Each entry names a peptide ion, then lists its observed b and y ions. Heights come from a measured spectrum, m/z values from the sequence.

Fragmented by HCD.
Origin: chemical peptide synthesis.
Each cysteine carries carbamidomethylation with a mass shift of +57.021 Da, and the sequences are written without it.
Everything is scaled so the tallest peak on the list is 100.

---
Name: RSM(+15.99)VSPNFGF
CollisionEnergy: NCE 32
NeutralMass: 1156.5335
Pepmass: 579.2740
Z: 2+
Mz: [166.086,223.108,289.142,337.668,370.176,391.176,394.690,468.224,490.244,496.735,577.276,581.272,668.304,788.372,935.440,992.462]
abundance: [53.0,31.0,10.0,2.0,6.0,3.0,4.0,12.0,17.0,3.0,53.0,5.0,2.0,100.0,18.0,16.0]
ion: ["y1+","y2+","b5++","b6++","y3+","b3+","b7++","b8++","b4+","b9++","b5+","y5+","y6+","b7+","b8+","b9+"]

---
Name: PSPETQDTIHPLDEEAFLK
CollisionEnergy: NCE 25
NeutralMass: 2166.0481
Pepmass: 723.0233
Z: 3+
Mz: [147.113,185.092,531.279,553.759,599.809,706.875,716.341,736.388,764.388,851.415,878.941,880.902,943.463,954.437,969.452,991.989,1035.505,1061.551,1198.610]
abundance: [3.4,22.0,10.2,6.8,6.8,5.1,5.1,1.7,1.7,1.7,18.6,1.7,5.1,5.1,3.4,100.0,18.6,18.6,5.1]
ion: ["y1+","b2+","y9++","b10++","y10++","y12++","b13++","y6+","y13++","y7+","y15++","b16++","y16++","b17++","b9+","y17++","y18++","y9+","y10+"]

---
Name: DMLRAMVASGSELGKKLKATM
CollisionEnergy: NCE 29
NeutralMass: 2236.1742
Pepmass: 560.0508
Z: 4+
Mz: [150.058,247.075,251.106,294.152,359.672,409.207,444.725,450.238,450.587,474.266,488.241,495.312,507.289,516.260,559.834,563.322,587.297,603.350,626.682,631.860,664.376,675.376,691.417,708.056,710.895,718.337,760.429,817.406,876.534,888.443]
abundance: [3.0,6.0,2.0,3.0,11.0,10.0,5.0,2.0,15.0,15.0,2.0,3.0,3.0,3.0,5.0,2.0,12.0,8.0,7.0,40.0,60.0,100.0,1.0,1.0,94.0,44.0,19.0,29.0,3.0,8.0]
ion: ["y1+","b2+","y2+","b5++","b6++","b7++","b8++","y4+","y13+++","y14+++","b9++","y9++","y15+++","b4+","y10++","y5+","b5+","y11++","y18+++","y12++","y19+++","y13++","y6+","y20+++","y14++","b6+","y15++","b7+","y8+","b8+"]

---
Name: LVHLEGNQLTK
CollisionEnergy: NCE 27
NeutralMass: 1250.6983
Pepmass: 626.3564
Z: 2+
Mz: [147.113,213.160,248.160,350.219,361.245,446.238,463.303,520.280,553.304,569.814,592.345,660.367,789.410,891.468,902.494,1004.552,1039.553,1105.600]
abundance: [6.0,3.0,9.0,25.0,3.0,3.0,9.0,100.0,3.0,6.0,6.0,9.0,20.0,6.0,26.0,5.0,9.0,2.0]
ion: ["y1+","b2+","y2+","b3+","y3+","b8++","b4+","y9++","b10++","y10++","b5+","y6+","y7+","b8+","y8+","b9+","y9+","b10+"]

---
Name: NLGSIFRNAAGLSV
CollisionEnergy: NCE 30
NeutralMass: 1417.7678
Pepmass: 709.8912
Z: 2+
Mz: [118.086,205.118,228.134,285.156,318.202,372.188,375.224,446.261,451.746,485.272,487.264,522.783,551.294,607.836,651.352,787.442,788.441,902.484,934.510,973.521,1044.558,1047.595,1101.580,1134.627,1191.648,1214.664,1301.696]
abundance: [9.0,100.0,60.0,13.0,4.0,13.0,4.0,3.0,3.0,3.0,10.0,7.0,19.0,4.0,4.0,11.0,8.0,6.0,26.0,15.0,33.0,13.0,69.0,14.0,60.0,41.0,3.0]
ion: ["y1+","y2+","b2+","b3+","y3+","b4+","y4+","y5+","b8++","b5+","b9++","b10++","b11++","b12++","b13++","y8+","b7+","b8+","y9+","b9+","b10+","y10+","b11+","y11+","y12+","b12+","b13+"]

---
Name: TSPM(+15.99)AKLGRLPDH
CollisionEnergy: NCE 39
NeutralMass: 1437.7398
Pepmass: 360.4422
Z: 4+
Mz: [156.077,189.087,271.104,347.685,368.156,390.222,404.227,417.561,468.275,481.241,503.793,536.303,577.311,637.342,694.363,807.447,935.542,1006.579]
abundance: [100.0,12.0,13.0,6.0,22.0,1.0,13.0,1.0,10.0,5.0,7.0,3.0,1.0,2.0,22.0,27.0,7.0,1.0]
ion: ["y1+","b2+","y2+","y6++","y3+","b11+++","y7++","y11+++","y8++","y4+","y9++","b10++","y10++","y5+","y6+","y7+","y8+","y9+"]

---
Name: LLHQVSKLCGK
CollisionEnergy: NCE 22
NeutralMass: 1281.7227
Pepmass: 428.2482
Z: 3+
Mz: [204.134,227.175,239.128,303.176,346.692,364.165,364.234,396.226,403.748,460.255,477.249,492.293,528.785,585.327,591.361,605.344,678.393,692.376,791.444,919.503]
abundance: [1.0,12.0,1.0,1.0,2.0,3.0,4.0,2.0,1.0,8.0,6.0,1.0,100.0,21.0,1.0,2.0,1.0,2.0,2.0,2.0]
ion: ["y2+","b2+","y4++","y5++","y6++","y3+","b3+","y7++","b7++","y8++","y4+","b4+","y9++","y10++","b5+","y5+","b6+","y6+","y7+","y8+"]

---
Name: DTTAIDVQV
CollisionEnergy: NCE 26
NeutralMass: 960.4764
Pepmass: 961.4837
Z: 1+
Mz: [217.082,246.145,318.130,345.213,389.167,460.240,502.251,573.324,617.278,644.361,716.346,844.405]
abundance: [5.0,25.0,11.0,11.0,100.0,8.0,66.0,10.0,78.0,3.0,67.0,12.0]
ion: ["b2+","y2+","b3+","y3+","b4+","y4+","b5+","y5+","b6+","y6+","b7+","b8+"]

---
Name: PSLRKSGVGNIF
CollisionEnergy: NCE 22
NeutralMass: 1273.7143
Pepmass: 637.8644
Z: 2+
Mz: [166.086,279.170,413.251,454.277,498.783,555.325,582.372,589.338,669.404,825.494,882.516,996.559]
abundance: [2.0,2.0,1.0,1.0,15.0,100.0,2.0,3.0,2.0,5.0,1.0,2.0]
ion: ["y1+","y2+","b8++","b4+","b10++","b11++","b5+","y11++","b6+","b8+","b9+","b10+"]

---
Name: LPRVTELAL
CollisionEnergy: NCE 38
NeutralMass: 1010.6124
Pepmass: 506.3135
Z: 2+
Mz: [132.102,203.139,348.706,367.245,466.314,567.361,696.404,801.483,809.488,880.525,898.536]
abundance: [32.0,18.0,5.0,3.0,1.0,5.0,100.0,1.0,38.0,17.0,4.0]
ion: ["y1+","y2+","b6++","b3+","b4+","b5+","b6+","y7+","b7+","b8+","y8+"]

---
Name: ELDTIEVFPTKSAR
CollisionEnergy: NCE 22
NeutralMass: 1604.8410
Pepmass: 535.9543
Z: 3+
Mz: [243.134,330.195,403.730,453.264,459.209,517.785,574.327,624.851,659.383,682.364,738.906,806.452]
abundance: [8.0,10.0,19.0,19.0,2.0,100.0,43.0,15.0,4.0,32.0,1.0,1.0]
ion: ["b2+","y6++","y7++","y8++","b4+","y9++","y10++","y11++","y6+","y12++","y13++","y7+"]

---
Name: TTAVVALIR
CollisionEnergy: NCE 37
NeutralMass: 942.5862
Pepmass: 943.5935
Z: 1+
Mz: [175.119,203.103,274.140,288.203,373.208,401.287,472.277,543.314,571.393,656.398,741.498,769.482,842.546]
abundance: [100.0,10.2,67.3,16.3,96.9,11.2,29.6,28.6,7.1,11.2,7.1,5.1,7.1]
ion: ["y1+","b2+","b3+","y2+","b4+","y3+","b5+","b6+","y5+","b7+","y7+","b8+","y8+"]